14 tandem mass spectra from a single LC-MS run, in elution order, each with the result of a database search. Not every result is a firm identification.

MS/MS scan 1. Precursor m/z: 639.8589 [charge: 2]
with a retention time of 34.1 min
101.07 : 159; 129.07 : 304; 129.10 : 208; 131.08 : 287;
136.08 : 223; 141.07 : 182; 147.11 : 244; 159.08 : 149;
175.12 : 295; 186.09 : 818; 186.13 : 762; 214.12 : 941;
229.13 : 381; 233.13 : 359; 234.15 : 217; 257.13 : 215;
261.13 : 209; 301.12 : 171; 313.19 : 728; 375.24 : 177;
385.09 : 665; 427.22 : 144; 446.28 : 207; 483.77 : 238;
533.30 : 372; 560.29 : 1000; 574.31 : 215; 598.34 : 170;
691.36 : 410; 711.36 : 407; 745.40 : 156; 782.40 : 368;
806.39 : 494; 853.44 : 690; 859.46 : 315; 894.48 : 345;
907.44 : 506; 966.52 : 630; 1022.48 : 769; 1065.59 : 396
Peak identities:
175.12	y1+
186.13	a2+
214.12	b2+
313.19	b3+
427.22	y8++
483.77	y9++
533.30	y10++
574.31	y5+
711.36	y6+
782.40	y7+
853.44	y8+
859.46	b9-NH3+
966.52	y9+
1065.59	y10+
Proposed peptide: NVVIAAHGNS(+27.99)LR - moderate, 80%; else other - very low, 20%

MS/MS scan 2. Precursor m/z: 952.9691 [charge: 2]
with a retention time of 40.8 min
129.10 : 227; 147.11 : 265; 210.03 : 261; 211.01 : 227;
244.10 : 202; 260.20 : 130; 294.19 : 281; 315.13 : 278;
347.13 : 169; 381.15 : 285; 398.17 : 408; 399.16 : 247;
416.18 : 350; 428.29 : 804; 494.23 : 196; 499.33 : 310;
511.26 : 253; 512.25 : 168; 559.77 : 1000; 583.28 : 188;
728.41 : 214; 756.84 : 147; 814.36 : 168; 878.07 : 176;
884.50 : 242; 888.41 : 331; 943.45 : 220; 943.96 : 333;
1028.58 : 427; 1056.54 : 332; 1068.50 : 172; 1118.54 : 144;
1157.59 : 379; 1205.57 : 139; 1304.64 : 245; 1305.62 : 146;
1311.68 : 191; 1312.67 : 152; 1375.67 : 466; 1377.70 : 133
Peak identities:
129.10	y1-H2O+
147.11	y1+
244.10	b2+
260.20	y2+
315.13	b3+
398.17	b4-H2O+
399.16	b4-NH3+
416.18	b4+
428.29	y4+
499.33	y5+
511.26	b5-H2O+
512.25	b5-NH3+
583.28	b6-NH3+
728.41	y7+
884.50	y9+
943.45	parent-H2O++
943.96	parent-NH3++
1056.54	y11+
1157.59	y12+
1304.64	y13+
1375.67	y14+
Proposed peptide: QDATIAM(+15.99)TGDGVNDAPALK isolated at M+1 - very high, 99%
Calculated monoisotopic mass: 1902.8993 Da | Backbone bonds with an ion: 13 of 18 | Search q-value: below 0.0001

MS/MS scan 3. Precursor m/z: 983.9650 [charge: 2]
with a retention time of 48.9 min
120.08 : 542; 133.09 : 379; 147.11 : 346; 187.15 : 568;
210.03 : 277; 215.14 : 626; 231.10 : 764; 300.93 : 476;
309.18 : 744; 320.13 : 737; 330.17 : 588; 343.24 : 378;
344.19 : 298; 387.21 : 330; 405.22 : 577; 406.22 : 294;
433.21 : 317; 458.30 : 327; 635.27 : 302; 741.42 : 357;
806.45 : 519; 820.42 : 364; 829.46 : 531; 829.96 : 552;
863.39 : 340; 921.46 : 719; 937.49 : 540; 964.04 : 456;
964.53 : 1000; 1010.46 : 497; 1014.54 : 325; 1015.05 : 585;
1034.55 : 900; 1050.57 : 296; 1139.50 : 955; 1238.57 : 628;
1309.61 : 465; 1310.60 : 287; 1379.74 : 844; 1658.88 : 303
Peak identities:
120.08	F immonium
187.15	a2+
215.14	b2+
330.17	int(VET)
344.19	b3+
635.27	y5+
863.39	y7+
1010.46	y8+
1139.50	y9+
1238.57	y10+
1309.61	y11+
Proposed peptide: TLEEGQAVEFEVETS(+27.99)DR - low, 60%; else TLEEGQAVEFEVET(+27.99)SDR - very low, 25%

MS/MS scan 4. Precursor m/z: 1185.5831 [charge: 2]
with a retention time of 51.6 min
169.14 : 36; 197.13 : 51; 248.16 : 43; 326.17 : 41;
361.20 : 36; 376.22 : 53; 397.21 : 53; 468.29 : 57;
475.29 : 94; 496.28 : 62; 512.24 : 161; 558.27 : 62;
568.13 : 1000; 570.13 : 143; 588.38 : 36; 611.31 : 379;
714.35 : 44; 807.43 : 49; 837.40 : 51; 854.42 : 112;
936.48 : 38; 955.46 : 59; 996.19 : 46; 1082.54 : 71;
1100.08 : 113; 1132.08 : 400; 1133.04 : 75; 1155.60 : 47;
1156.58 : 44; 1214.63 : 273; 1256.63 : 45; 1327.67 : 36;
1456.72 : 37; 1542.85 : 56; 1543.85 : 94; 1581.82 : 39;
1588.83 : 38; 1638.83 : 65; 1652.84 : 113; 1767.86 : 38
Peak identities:
248.16	y2+
376.22	y3+
475.29	y4+
588.38	y5+
1581.82	y14+
1638.83	y15+
Proposed peptide: GALSM(+15.99)ANAGPNTN(+0.98)GSQFFIVQTK - moderate, 65%; else GALSM(+15.99)ANAGPN(+0.98)TNGSQFFIVQTK - very low, 20%; else other - very low, 15%

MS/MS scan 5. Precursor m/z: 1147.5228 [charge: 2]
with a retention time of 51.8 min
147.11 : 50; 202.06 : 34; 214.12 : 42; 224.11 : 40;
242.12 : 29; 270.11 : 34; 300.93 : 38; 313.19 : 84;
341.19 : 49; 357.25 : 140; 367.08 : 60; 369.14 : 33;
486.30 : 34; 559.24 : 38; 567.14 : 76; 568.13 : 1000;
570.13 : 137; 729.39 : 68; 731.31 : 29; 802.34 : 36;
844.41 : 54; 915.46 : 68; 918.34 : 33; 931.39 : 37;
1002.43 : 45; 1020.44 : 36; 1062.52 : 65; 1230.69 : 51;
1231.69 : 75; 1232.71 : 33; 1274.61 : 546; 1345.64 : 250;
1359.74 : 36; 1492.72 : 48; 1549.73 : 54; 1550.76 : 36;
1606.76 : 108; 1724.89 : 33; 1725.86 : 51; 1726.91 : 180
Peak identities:
147.11	y1+
270.11	b3-H2O+
357.25	y3+
486.30	y4+
559.24	b6+
729.39	y6+
844.41	y7+
915.46	y8+
931.39	b10-H2O+
1002.43	b11-H2O+
1020.44	b11+
1062.52	y9+
1274.61	y11+
1345.64	y12+
1492.72	y13+
1549.73	y14+
1606.76	y15+
Proposed peptide: ATS(+27.99)VGDEGGFAPDFADNEEPLK - low, 40%; else AT(+27.99)SVGDEGGFAPDFADNEEPLK - very low, 15%; else (+27.99)-ATSVGDEGGFAPDFADNEEPLK - very low, 10%; else other - very low, 35%

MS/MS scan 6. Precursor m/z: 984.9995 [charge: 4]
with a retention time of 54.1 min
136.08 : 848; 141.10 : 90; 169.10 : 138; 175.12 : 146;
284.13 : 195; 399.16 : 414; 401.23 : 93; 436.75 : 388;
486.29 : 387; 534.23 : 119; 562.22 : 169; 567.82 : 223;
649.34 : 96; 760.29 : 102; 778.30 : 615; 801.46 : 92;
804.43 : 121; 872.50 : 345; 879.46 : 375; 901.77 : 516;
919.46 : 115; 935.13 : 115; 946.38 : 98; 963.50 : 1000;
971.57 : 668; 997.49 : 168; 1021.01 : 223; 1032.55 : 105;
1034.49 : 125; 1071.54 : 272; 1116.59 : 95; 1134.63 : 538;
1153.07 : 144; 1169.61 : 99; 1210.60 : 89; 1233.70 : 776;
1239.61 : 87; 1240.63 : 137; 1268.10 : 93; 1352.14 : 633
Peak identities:
136.08	Y immonium
169.10	b2-NH3+
175.12	y1+
284.13	int(PAD)
399.16	int(PADD)
401.23	b8++
436.75	b9++
486.29	b10++
562.22	int(PADDY)
567.82	b11++
801.46	b8+
804.43	y7+
872.50	b9+
879.46	y16++
901.77	y25+++
919.46	y8+
963.50	y18++
971.57	b10+
997.49	b19-NH3++
1021.01	y19++
1032.55	y9+
1071.54	y20++
1134.63	b11+
1153.07	y21++
1169.61	y10+
1210.60	y22++
1233.70	b12+
1268.10	y23++
1352.14	y25++
Proposed peptide: KGSVTSIQAVYVPADDYTDPAPATTFAHLDATTNLER isolated at M+1 - high, 90%
Calculated monoisotopic mass: 3934.9225 Da | Backbone bonds with an ion: 17 of 36 | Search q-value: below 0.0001

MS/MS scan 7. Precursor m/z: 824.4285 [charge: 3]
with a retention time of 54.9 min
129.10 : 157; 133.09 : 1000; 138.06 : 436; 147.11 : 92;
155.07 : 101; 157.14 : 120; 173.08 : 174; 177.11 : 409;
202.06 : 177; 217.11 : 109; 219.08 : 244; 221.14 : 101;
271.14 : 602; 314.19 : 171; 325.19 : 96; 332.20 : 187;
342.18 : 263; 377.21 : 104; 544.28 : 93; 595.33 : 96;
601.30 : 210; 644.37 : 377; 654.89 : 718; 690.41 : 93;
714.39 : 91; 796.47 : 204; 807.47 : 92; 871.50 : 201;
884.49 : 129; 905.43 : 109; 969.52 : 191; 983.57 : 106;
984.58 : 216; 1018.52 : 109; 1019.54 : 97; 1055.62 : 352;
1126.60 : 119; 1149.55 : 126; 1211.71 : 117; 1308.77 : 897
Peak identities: none made
Proposed peptide: unknown

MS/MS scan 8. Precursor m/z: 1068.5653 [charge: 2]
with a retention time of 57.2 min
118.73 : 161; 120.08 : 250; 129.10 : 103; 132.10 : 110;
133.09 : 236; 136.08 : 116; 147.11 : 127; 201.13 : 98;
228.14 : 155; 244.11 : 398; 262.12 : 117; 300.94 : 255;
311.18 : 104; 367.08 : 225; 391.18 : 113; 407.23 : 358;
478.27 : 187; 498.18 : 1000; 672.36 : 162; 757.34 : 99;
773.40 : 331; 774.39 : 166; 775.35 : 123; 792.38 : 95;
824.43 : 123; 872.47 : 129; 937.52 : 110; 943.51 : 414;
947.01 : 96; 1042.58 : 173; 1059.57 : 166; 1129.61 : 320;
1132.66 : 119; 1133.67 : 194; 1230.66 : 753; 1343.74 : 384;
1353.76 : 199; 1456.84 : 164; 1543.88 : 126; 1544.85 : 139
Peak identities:
120.08	F immonium
129.10	y1-H2O+
136.08	Y immonium
147.11	y1+
201.13	int(SL)
244.11	b2+
262.12	int(FN)
391.18	b3+
407.23	y3+
478.27	y4+
672.36	y6+
773.40	y7+
775.35	b7-NH3+
792.38	b7+
872.47	y8+
943.51	y9+
1042.58	y10+
1129.61	y11+
1230.66	y12+
1343.74	y13+
1456.84	y14+
1543.88	y15+
Proposed peptide: GWFNSSLITSVAVTGHAPYK isolated at M+1 - high, 95%
Calculated monoisotopic mass: 2134.0847 Da | Backbone bonds with an ion: 15 of 19 | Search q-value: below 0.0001

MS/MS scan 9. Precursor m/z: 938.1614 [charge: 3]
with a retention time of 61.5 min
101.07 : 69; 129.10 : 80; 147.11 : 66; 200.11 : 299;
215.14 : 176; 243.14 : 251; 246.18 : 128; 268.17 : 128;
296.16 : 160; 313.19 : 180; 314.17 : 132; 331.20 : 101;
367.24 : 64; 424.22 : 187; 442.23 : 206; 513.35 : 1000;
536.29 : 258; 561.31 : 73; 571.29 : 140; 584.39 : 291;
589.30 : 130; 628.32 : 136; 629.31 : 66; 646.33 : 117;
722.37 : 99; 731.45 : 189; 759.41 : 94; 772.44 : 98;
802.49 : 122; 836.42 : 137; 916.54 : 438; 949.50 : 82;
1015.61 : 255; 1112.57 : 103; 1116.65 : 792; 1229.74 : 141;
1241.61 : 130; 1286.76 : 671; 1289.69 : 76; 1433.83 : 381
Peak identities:
536.29	y4+
722.37	y5+
836.42	y6+
949.50	y7+
1112.57	y8+
1241.61	y9+
1289.69	b13+
Proposed peptide: SAGSSIKPLLDYGPAIEYLNWPTYR isolated at M+1 - high, 90%
Calculated monoisotopic mass: 2810.4279 Da | Backbone bonds with an ion: 7 of 24 | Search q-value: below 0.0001

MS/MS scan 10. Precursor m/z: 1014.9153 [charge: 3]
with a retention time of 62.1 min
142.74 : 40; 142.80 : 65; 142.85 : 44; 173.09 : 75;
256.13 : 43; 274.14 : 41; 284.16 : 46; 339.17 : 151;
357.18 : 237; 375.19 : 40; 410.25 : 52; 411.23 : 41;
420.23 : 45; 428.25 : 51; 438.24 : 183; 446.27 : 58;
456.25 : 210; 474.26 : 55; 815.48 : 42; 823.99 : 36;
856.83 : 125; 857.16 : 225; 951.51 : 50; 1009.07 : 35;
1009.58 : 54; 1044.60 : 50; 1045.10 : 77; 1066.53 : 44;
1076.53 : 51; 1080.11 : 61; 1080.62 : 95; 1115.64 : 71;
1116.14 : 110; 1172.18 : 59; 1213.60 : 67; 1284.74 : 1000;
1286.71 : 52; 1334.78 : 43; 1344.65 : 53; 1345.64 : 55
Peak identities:
173.09	b2+
256.13	b3-H2O+
274.14	b3+
357.18	b4-H2O+
375.19	b4+
410.25	int(PGALA)
446.27	a5+
456.25	b5-H2O+
474.26	b5+
823.99	y15++
1009.07	y18++
1009.58	y18++ M+1
1044.60	y19++
1045.10	y19++ M+1
1080.11	y20++
1080.62	y20++ M+1
1115.64	y21++
1116.14	y21++ M+1
1172.18	y22++
1284.74	y25++
Proposed peptide: TATTVPGALAAAQEIGYPVLIRPSYVLGGR isolated at M+1 - high, 90%
Calculated monoisotopic mass: 3040.6710 Da | Backbone bonds with an ion: 10 of 29 | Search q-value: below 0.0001

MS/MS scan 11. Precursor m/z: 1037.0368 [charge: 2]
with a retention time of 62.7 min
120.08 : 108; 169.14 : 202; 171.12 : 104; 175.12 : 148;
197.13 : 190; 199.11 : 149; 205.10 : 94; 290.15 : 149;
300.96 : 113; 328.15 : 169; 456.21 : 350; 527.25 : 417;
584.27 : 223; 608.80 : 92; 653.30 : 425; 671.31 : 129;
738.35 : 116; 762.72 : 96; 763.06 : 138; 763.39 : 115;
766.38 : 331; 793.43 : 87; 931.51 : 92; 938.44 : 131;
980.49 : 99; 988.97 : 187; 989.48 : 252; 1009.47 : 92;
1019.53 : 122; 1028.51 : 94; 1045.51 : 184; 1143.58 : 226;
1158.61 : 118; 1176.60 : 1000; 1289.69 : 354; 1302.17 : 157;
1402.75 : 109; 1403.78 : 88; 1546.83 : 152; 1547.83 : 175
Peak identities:
120.08	F immonium
169.14	int(PV-CO)
171.12	a2+
175.12	y1+
197.13	int(PV)
199.11	b2+
290.15	y2+
328.15	b3+
456.21	b4+
527.25	b5+
584.27	b6+
653.30	b7-H2O+
671.31	b7+
738.35	y6+
766.38	b8-H2O+
980.49	y8+
1158.61	y10-H2O+
1176.60	y10+
1289.69	y11+
1402.75	y12+
1546.83	y14+
1547.83	y14+ M+1
Proposed peptide: (+26.02)-TAEQAGSIIPVEISVFDDR - high, 90%
Calculated monoisotopic mass: 2072.0426 Da | Backbone bonds with an ion: 12 of 18 | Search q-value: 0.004

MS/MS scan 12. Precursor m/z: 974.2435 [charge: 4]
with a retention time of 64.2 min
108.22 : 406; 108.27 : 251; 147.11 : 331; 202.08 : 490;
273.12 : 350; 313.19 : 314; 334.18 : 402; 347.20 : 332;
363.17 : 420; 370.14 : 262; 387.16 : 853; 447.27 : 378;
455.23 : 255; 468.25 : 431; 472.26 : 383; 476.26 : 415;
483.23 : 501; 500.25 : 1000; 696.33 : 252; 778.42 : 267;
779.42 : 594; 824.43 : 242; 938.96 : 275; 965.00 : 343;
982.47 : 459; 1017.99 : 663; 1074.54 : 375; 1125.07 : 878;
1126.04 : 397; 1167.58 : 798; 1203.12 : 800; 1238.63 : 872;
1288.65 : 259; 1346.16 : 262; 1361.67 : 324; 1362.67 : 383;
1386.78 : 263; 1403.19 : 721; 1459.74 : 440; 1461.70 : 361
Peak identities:
147.11	y1+
202.08	b2+
273.12	b3+
313.19	int(AQL)
363.17	int(YAQ)
370.14	b4-NH3+
387.16	b4+
447.27	y4+
472.26	a5+
476.26	int(IYAQ)
483.23	b5-NH3+
500.25	b5+
938.96	y18++
982.47	y19++
1017.99	y20++
1074.54	y21++
1125.07	y22++
1203.12	y24++
1238.63	y25++
1403.19	y28++
1459.74	y29++
Proposed peptide: SNANIYAQLIDDVAGVTLASASSHDTEVSGTKTEQATK isolated at M+1 - high, 85%; else other - very low, 15%
Calculated monoisotopic mass: 3891.8974 Da | Backbone bonds with an ion: 15 of 37 | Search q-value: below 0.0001

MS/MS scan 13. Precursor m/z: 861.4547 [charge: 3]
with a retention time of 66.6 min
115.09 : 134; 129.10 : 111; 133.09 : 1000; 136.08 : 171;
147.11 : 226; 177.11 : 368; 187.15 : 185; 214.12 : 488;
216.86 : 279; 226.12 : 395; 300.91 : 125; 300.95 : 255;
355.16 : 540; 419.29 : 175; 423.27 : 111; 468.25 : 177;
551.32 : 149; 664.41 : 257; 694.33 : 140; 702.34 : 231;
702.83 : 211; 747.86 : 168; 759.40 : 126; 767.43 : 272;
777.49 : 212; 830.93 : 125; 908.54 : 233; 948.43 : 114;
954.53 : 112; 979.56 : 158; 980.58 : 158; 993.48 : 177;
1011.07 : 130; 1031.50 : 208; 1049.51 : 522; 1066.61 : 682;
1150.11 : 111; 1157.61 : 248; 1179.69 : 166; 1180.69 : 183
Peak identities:
129.10	y1-H2O+
136.08	Y immonium
147.11	y1+
214.12	b2+
226.12	int(PQ)
355.16	int(PQE)
423.27	y3+
468.25	int(PQEI)
551.32	y4+
664.41	y5+
702.34	b12++
767.43	y13++
777.49	y6+
908.54	y7+
979.56	y8+
1031.50	b9-H2O+
1049.51	b9+
1066.61	y9+
1179.69	y10+
1180.69	y10+ M+1
Proposed peptide: VNVDGK(+57.02)DYTPQEISAMILQYIK - low, 40%; else VNVDGKD(+57.02)YTPQEISAMILQYIK - very low, 15%; else VNVD(+57.02)GKDYTPQEISAMILQYIK - very low, 15%; else other - very low, 30%

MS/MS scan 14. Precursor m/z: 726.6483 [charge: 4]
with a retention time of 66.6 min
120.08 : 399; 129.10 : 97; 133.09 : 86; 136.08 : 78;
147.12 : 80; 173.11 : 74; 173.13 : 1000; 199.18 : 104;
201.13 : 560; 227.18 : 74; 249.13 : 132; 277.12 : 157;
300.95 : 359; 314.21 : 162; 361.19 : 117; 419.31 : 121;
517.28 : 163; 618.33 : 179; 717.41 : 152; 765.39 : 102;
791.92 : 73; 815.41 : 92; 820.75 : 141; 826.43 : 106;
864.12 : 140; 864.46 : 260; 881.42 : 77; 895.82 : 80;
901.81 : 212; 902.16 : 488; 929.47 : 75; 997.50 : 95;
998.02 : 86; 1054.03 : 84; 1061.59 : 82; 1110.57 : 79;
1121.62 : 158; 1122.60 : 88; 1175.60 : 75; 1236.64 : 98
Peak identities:
120.08	F immonium
173.13	a2+
199.18	int(LI-CO)
201.13	b2+
227.18	int(LI)
249.13	int(FT)
314.21	b3+
361.19	y3+
517.28	y5+
618.33	y6+
765.39	y7+
815.41	y16++
826.43	y23+++
864.12	y24+++
864.46	y8+
901.81	y25+++
997.50	y19++
1054.03	y20++
1061.59	b20-NH3++
1110.57	y21++
1121.62	y11+
1236.64	y12+
Proposed peptide: TVLIQELIHNIAQGHN(+0.98)GISVFTGVGER - very high, 98%
Calculated monoisotopic mass: 2902.5301 Da | Backbone bonds with an ion: 14 of 26

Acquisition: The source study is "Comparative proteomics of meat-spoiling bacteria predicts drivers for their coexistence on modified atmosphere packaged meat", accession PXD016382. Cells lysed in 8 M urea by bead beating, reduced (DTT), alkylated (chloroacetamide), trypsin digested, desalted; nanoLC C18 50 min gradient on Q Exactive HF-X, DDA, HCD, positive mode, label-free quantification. Sample details: material: bacterial cells; medium: meat simulation medium; time: exponential growth phase. The protease here was trypsin. Instrument = Q Exactive HF-X; fragmentation = HCD.